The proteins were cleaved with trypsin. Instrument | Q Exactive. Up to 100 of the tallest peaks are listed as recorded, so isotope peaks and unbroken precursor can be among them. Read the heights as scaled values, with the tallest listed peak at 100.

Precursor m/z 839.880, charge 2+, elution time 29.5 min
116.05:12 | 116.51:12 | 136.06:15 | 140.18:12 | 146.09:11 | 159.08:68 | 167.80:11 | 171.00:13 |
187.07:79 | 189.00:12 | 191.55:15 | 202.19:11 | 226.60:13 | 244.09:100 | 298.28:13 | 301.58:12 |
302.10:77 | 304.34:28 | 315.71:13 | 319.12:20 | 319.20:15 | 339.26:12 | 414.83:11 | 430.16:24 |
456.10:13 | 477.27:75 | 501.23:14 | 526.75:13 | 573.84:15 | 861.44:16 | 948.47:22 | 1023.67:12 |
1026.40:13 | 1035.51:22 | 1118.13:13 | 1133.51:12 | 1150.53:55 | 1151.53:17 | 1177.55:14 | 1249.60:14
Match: DADQVDSSNNGVGTATK (near certain)
Backbone bonds with an ion: 9 of 16; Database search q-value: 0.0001; Order taken from the database: D1-A2, N9-V12, G13-T14, A15-K17
Labelled peaks: 159.08 a2+ | 187.07 b2+ | 244.09 int. DQ | 302.10 b3+ | 319.20 y3+ | 430.16 b4+ | 477.27 y5+ | 861.44 y9+ | 948.47 y10+ | 1035.51 y11+ | 1133.51 y12-NH3+ | 1150.53 y12+ | 1151.53 y12+ isotope | 1249.60 y13+